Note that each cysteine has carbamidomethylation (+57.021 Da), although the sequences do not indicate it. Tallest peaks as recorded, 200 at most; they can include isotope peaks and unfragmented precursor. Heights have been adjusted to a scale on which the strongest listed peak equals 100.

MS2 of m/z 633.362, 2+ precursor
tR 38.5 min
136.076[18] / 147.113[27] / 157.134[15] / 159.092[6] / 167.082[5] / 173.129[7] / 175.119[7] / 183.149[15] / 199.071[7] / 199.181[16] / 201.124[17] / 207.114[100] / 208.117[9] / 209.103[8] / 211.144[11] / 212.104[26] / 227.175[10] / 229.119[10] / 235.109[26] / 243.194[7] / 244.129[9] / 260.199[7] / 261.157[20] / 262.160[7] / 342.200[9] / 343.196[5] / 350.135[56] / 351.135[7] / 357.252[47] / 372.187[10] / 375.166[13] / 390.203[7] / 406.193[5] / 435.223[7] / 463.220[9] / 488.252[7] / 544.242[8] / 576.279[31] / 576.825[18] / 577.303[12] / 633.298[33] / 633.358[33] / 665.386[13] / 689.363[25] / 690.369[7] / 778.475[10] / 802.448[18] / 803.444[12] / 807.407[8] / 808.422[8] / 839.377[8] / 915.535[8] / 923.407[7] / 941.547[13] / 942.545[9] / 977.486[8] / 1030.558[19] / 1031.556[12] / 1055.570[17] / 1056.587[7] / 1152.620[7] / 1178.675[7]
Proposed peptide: LPNYILEYIK (confidence 99%)
Modifications: none
Chemical formula: C62H96N12O16
Calculated monoisotopic mass: 1264.7067 Da
Share of listed intensity explained: 23%
Backbone bonds with an ion: 7 of 9
Neutral mass: 1264.709 Da
Order not fixed by the main ion series: L6-Y8
Ions assigned: imm. Y 136.076 | y1 147.113 | a2 183.149 | b2 211.144 | y2 260.199 | int(PNY) 375.166 | b4 488.252 | y9^2 576.825 | p^2 633.358 | y5 665.386 | y6 778.475 | y7 941.547 | y7 iso1 942.545 | y8 1055.570 | y9 1152.620

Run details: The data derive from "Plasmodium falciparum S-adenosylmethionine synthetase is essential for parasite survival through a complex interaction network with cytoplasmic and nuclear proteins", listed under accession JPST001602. The sample: organism: Plasmodium falciparum; strain: NF54; extract: streptavidin pull-down of biotinylated proteins; method: nanoLC-MS/MS Orbitrap Exploris 480 DDA positive mode. The digestion used trypsin. Fragmented using HCD.